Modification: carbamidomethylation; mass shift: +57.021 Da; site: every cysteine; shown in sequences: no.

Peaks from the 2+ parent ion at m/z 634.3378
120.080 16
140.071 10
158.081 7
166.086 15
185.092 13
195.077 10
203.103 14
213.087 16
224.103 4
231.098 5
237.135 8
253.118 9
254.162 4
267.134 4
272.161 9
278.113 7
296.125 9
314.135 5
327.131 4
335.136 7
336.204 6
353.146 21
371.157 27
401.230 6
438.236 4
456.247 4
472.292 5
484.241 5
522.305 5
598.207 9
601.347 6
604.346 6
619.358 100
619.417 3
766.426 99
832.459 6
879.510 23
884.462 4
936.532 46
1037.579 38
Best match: ETTGLFPRVTF
P(correct): 0.99
Other candidates: nothing close
Modified residues: none | Calculated monoisotopic mass: 1266.6608 Da | Error: +0.2 ppm | Explained intensity: 75% | Residues whose order the peaks leave open: E1-T2, R8-V9
Marked peaks:
y5: 619.358
y6: 766.426
y8: 936.532
y9: 1037.579
b4-H2O: 371.157
y7: 879.510
imm F: 120.080
b2-H2O: 213.087
y1: 166.086
a2: 203.103
internal TGL: 272.161
y5-H2O: 601.347
internal FPR: 401.230
b2: 231.098
b3-H2O: 314.135
y4: 522.305
b5-H2O: 484.241
b8-H2O: 884.462
y2: 267.134
internal PR: 254.162

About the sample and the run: Sample organism: Caenorhabditis elegans. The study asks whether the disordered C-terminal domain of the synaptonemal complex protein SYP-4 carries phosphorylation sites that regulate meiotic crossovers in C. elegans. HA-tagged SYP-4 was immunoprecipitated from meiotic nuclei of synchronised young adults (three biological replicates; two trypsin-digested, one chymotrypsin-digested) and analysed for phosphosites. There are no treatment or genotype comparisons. The sample: strain: syp-4::ha(ie29); gfp::cosa-1(meIs8); genotype: HA-tagged SYP-4, GFP-tagged COSA-1; material: meiotic nuclei from germline; time: young adult (48 hours after L1); medium: peptone-enriched nematode growth medium with E. coli OP50; treatment: bait: anti-HA antibody (SYP-4::HA); extract: anti-HA immunoprecipitation, in-gel digestion. The peptides result from digestion with chymotrypsin.